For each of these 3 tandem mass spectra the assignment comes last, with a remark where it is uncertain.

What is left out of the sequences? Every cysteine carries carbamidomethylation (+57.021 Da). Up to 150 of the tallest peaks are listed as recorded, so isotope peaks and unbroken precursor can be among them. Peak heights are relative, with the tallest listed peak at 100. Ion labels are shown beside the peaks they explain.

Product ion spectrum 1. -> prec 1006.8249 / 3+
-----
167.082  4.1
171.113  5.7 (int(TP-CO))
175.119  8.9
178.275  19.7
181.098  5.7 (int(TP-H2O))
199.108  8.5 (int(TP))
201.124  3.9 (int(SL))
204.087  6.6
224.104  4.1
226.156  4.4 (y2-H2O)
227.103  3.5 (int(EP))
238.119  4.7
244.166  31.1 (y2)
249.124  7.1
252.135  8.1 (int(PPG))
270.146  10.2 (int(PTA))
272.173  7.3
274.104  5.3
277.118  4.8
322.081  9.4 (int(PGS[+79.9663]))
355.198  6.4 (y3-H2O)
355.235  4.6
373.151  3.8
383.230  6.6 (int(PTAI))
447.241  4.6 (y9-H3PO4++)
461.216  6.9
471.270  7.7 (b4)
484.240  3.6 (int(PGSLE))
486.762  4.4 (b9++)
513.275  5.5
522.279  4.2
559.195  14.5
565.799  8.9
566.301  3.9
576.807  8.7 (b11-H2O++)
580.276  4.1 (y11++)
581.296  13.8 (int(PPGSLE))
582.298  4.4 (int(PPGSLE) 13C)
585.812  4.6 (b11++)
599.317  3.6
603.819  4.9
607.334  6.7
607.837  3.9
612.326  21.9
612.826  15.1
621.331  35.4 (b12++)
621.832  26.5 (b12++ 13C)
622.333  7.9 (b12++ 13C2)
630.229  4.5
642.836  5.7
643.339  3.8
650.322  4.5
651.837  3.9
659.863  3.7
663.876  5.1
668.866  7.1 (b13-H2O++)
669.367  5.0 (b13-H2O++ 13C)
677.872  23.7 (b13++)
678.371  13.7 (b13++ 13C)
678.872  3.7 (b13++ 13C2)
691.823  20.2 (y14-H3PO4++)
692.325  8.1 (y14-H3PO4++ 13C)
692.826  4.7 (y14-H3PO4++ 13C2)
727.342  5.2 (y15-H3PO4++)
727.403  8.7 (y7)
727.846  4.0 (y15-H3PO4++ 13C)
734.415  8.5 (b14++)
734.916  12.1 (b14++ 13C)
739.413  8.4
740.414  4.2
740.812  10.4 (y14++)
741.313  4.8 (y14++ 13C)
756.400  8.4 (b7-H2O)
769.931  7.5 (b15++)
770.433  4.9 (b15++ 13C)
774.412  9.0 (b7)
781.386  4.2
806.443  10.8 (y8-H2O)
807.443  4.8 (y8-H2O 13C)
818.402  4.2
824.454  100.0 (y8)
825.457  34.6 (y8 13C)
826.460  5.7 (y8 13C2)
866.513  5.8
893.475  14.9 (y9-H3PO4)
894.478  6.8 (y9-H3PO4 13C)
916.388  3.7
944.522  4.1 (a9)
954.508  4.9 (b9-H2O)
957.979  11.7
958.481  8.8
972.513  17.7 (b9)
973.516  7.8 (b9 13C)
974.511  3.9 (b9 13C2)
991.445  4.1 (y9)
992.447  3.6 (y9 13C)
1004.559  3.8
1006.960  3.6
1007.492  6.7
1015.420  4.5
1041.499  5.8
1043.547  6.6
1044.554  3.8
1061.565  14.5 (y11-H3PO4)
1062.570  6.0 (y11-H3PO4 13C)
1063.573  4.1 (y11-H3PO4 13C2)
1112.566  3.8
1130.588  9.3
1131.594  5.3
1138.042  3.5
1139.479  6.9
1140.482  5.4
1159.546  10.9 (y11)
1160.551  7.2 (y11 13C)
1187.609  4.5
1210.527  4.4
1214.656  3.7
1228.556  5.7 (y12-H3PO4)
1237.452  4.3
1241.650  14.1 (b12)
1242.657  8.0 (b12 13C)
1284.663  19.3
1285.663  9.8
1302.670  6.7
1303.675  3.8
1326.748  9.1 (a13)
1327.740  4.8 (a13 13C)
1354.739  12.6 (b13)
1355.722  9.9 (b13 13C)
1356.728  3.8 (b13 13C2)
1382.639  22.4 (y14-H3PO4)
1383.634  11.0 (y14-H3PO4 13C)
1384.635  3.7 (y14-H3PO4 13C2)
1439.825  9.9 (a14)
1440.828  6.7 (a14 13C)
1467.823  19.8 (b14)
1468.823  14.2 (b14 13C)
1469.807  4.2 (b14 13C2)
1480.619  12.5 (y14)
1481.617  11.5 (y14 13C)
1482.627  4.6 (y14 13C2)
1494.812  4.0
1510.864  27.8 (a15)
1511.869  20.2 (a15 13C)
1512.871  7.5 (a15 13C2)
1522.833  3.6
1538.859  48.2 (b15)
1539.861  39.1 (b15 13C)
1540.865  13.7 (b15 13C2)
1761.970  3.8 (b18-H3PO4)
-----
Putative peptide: RKADTTTPTPTAILAPGS[+79.9663]PAS[+79.9663]PPGSLEPK
Estimated confidence: 99%

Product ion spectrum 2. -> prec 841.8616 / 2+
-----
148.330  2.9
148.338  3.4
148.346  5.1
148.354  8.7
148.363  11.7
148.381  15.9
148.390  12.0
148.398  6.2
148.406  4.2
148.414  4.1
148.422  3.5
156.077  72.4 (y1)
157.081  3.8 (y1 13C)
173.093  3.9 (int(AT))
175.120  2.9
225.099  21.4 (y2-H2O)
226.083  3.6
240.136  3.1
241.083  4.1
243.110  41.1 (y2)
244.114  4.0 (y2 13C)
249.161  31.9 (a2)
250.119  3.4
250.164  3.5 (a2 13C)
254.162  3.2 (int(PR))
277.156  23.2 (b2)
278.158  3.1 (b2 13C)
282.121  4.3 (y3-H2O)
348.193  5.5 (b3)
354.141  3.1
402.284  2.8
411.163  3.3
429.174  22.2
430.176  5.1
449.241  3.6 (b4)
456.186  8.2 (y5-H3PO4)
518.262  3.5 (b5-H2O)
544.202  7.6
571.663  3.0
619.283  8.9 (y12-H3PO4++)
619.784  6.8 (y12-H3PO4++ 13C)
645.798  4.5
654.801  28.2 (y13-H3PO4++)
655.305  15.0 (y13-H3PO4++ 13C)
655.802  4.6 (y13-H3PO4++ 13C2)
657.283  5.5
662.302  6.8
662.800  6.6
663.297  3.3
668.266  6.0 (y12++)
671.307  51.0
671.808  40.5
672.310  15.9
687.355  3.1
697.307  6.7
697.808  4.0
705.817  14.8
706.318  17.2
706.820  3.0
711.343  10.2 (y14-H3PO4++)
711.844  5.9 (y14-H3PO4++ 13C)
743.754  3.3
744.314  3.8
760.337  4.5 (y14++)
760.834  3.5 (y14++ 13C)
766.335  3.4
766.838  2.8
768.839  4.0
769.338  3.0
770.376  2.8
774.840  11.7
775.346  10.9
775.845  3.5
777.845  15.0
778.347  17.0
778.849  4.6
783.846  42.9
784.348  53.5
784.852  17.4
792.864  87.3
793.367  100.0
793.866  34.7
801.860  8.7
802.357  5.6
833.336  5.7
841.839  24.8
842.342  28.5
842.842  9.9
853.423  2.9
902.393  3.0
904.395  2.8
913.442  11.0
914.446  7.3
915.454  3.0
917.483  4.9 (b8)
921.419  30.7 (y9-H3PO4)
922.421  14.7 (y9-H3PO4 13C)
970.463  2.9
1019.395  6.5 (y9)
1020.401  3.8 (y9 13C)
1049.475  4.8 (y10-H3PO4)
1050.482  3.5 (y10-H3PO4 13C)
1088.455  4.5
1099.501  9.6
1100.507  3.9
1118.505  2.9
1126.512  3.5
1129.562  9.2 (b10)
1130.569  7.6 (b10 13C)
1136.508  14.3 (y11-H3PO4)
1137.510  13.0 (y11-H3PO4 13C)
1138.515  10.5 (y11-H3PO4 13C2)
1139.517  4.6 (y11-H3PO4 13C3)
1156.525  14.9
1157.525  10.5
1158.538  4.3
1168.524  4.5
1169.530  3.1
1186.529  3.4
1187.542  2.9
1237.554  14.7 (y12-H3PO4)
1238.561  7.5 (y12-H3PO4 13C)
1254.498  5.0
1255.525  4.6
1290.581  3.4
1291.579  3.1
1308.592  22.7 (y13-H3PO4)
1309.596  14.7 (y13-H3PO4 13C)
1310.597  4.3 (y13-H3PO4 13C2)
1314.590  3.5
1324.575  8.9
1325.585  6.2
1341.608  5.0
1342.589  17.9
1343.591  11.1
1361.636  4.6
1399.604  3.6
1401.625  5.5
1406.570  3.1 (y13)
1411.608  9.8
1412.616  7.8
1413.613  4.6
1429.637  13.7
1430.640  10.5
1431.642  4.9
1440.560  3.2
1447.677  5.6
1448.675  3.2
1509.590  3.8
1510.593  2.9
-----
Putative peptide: YLATSQPRPDS[+79.9663]SGSH
Estimated confidence: 70%
Lower-ranked matches: YLATSQPRPDSS[+79.9663]GSH, 25%
The site of the modification is ambiguous.

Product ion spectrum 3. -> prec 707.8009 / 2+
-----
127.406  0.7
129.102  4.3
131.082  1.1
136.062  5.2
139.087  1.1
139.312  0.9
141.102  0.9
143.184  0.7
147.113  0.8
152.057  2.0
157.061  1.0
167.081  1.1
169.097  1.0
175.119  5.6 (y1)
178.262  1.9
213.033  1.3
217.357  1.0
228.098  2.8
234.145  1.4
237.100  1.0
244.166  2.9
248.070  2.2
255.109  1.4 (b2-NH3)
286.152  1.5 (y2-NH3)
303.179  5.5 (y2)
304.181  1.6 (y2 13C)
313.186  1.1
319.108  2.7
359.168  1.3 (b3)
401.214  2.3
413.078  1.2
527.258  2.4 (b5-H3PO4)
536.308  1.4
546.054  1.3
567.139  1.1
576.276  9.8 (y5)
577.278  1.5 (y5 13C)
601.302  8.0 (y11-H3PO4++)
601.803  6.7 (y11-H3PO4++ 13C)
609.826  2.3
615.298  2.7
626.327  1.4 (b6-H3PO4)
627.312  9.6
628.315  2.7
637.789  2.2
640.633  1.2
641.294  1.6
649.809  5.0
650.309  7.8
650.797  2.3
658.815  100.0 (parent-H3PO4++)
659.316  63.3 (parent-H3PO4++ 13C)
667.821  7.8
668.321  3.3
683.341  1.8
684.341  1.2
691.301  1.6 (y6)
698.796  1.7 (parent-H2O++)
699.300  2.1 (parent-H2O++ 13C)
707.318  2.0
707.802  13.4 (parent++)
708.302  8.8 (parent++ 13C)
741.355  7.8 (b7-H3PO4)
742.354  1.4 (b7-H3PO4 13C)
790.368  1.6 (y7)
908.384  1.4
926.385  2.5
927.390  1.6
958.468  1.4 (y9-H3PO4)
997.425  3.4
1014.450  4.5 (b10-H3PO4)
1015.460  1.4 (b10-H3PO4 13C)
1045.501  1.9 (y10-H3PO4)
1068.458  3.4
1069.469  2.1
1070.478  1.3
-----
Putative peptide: DRSVS[+79.9663]VDSGEQR
Estimated confidence: 95%

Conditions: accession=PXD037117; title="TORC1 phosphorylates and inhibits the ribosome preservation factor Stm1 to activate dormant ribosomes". Species in the dataset: Saccharomyces cerevisiae and Homo sapiens. Cells lysed in guanidine HCl, reduced, alkylated with chloroacetamide, trypsin digested, C18 desalted, Fe(III)-IMAC phosphopeptide enrichment; EASY-nLC 1200 C18 nanoLC, Orbitrap Fusion Lumos DDA with HCD and Orbitrap MS2. Instrument: Orbitrap Fusion Lumos.